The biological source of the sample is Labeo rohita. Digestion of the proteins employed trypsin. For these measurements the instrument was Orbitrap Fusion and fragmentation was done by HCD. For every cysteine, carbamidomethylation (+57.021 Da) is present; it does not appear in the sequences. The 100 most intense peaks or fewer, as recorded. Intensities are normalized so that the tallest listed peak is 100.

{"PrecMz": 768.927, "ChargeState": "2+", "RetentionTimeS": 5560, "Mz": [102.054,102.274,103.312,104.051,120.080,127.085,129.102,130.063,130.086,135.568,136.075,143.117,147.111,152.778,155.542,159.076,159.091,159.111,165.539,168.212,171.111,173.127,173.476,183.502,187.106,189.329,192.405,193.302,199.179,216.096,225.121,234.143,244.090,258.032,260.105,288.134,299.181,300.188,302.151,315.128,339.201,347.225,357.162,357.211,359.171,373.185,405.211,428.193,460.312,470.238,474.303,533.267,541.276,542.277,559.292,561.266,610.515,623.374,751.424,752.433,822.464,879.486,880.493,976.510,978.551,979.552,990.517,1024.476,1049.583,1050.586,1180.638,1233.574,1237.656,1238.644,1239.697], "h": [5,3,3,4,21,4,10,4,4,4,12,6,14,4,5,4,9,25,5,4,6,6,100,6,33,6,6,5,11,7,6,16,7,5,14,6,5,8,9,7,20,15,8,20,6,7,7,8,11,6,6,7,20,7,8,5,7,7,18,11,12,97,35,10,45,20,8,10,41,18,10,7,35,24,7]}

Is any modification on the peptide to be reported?
Modifications to report: none.

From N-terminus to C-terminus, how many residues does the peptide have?
Length: 16 residues.

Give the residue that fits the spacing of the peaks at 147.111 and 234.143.
A difference of 87.032 is observed; it matches serine (S), residue mass 87.032.

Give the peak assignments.
879.486 is y9, 978.551 is y10, 1049.583 is y11, 880.493 is y9 iso1, 1237.656 is y13, 187.106 is b2, 159.111 is a2, 979.552 is y10 iso1, 339.201 is b4-H2O, 357.211 is b4, 541.276 is b6-H2O, 751.424 is y7, 1050.586 is y11 iso1, 234.143 is y2, 347.225 is y3, 147.111 is y1, 260.105 is int GMA, 822.464 is y8, 136.075 is immonium Y, 752.433 is y7 iso1, 460.312 is y4, 1180.638 is y12, 129.102 is y1-H2O, 302.151 is int IGM, 559.292 is b6, 300.188 is b3, 405.211 is int GAYI, 542.277 is b6-H2O iso1, 373.185 is int IGMA, 623.374 is y5, 171.111 is int IG, 470.238 is b5-H2O, 143.117 is int IG-CO, 359.171 is int GMAV, 104.051 is immonium M, 130.086 is y1-NH3

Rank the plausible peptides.
SVIGMAVGAGAYILSK
Posterior probability: 99%

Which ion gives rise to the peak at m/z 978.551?
The peak at m/z 978.551 belongs to y10, i.e. the last 10 residues (VGAGAYILSK), charge 1+.

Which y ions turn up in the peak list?
y1, y2, y3, y4, y5, y7, y8, y9, y10, y11, y12 and y13.

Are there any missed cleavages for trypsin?
No site was missed.

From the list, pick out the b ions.
b2, b3, b4 and b6.